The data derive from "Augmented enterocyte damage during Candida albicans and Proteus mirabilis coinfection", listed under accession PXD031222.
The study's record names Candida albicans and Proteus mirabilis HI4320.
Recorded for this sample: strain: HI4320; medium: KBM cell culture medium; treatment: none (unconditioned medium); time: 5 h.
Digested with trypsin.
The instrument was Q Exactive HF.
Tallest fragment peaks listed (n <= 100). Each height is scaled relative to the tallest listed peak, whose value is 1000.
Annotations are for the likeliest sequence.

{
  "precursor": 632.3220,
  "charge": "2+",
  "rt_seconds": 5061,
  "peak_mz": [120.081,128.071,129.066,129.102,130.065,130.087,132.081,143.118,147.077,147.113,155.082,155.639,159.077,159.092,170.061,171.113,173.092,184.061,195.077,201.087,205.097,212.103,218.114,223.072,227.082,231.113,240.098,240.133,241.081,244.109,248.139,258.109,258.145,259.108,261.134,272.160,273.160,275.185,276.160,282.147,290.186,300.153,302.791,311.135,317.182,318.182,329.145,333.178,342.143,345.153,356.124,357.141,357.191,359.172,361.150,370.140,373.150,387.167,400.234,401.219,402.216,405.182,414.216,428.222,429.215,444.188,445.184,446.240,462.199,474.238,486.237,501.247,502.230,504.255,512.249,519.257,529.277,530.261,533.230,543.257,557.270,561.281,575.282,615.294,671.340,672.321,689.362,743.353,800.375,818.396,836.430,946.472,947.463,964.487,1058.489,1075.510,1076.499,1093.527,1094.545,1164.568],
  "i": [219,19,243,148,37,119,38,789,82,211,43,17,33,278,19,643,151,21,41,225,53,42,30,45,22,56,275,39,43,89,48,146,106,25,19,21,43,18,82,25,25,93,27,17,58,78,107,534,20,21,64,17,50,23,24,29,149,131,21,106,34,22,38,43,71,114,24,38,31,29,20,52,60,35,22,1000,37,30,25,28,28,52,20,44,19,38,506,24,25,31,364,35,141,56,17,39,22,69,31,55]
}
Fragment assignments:
| m/z | ion |
|---|---|
| 147.113 | y1 +K |
| 333.178 | y3 +GE |
| 519.257 | y4 +W |
| 689.362 | y6 +GI |
| 836.430 | y7 +F |
| 964.487 | y8 +Q |
| 1093.527 | y9 +E |
| 1164.568 | y10 +A |
| 171.113 | b2 +VA |
| 300.153 | b3 +E |
| 575.282 | b5 +QF |
| 129.102 | y1-H2O |
| 130.087 | y1-NH3 |
| 258.145 | y2-H2O |
| 501.247 | y4-H2O |
| 502.230 | y4-NH3 |
| 946.472 | y8-H2O |
| 947.463 | y8-NH3 |
| 474.238 | y8-NH3++ |
| 1076.499 | y9-NH3 |
| 282.147 | b3-H2O |
| 557.270 | b5-H2O |
| 143.118 | a2 |
| 272.160 | a3 |
| 173.092 | int(AE-CO) |
| 201.087 | int(AE) |
| 205.097 | int(FG) |
| 240.098 | int(EQ-H2O) |
| 244.109 | int(WG) |
| 258.109 | int(EQ) |
| 311.135 | int(AEQ-H2O) |
| 318.182 | int(FGI) |
| 329.145 | int(AEQ) |
| 357.191 | int(GIW) |
| 373.150 | int(WGE) |
| 414.216 | int(GIWG) |
| 446.240 | int(QFGI) |
| 462.199 | int(EQFG) |
| 486.237 | int(IWGE) |
| 120.081 | immonium F |
| 159.092 | immonium W |
ID: VAEQFGIWGEK (99%)
Formula: C59H86N14O17
Calculated mass: 1262.6295 Da
Explained intensity: 74%
Backbone bonds with an ion: 8 of 10
Protein: thioredoxin-dependent peroxiredoxin (bcp, B4EY80)
Protein positions: 99-109
Organism: Proteus mirabilis
Residues whose order the peaks leave open: G6-I7, G9-E10